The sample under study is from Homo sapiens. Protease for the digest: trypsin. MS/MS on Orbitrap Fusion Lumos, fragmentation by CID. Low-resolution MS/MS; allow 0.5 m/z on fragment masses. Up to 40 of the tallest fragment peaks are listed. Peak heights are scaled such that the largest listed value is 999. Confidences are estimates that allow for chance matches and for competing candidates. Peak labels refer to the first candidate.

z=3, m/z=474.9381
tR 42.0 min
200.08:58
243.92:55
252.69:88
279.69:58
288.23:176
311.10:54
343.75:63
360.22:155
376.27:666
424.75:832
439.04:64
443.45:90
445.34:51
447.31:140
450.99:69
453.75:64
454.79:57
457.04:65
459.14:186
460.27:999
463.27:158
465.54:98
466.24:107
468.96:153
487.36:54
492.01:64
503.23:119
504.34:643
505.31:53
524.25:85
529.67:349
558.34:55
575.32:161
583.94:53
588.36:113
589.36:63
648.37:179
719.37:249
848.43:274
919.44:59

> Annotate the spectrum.
mz,ion
376.27,y1
504.34,y2
252.69,y2 2+
575.32,y3
288.23,y3 2+
648.37,b4
719.37,b5
360.22,b5 2+
848.43,b6
424.75,b6 2+
919.44,b7
460.27,b7 2+
487.36,y2-NH3
558.34,y3-NH3
343.75,y4-H2O 2+
468.96,parent-H2O 3+
505.31,y2 isotope

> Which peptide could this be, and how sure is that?
- [TMT6plex]-EAFAAEAQK[TMT6plex] - 99%

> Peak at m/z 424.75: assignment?
The peak at m/z 424.75 comes from b6 2+, that is, the first 6 residues (EAFAAE), charge 2+.

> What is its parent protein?
Nuclear receptor corepressor 2 (NCOR2, Q9Y618), residues 1033 to 1041.